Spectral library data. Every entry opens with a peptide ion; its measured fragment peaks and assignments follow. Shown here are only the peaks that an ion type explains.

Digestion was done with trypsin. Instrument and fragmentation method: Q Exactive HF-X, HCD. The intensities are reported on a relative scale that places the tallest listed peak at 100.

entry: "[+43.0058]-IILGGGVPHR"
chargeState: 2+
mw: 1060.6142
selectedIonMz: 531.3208
MZ: [129.104,157.099,158.093,175.121,199.183,227.178,242.189,270.185,383.270,392.209,396.733,409.236,565.328,622.350,679.372,792.457,905.541]
I: [46,52,4,14,20,13,5,63,8,5,8,22,6,19,100,52,11]
label: ["a_1+","b_1+","y_1-NH3+","y_1+","internal-IL-CO","internal-IL","a_2+","b_2+","b_3+","y_3-NH3+","y_8++","y_3+","y_5+","y_6+","y_7+","y_8+","y_9+"]
Reliability: 0.90

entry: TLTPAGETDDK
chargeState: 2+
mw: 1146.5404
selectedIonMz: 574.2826
MZ: [102.057,129.104,130.088,147.115,187.147,215.142,262.143,316.191,416.693,467.217,664.287,735.324,832.378,933.430]
I: [20,55,16,30,100,87,21,21,47,18,22,22,93,34]
label: ["Imm-E","y_1-H2O+","y_1-NH3+","y_1+","a_2+","b_2+","y_2+","b_3+","y_8++","y_9++","y_6+","y_7+","y_8+","y_9+"]
Reliability: 0.99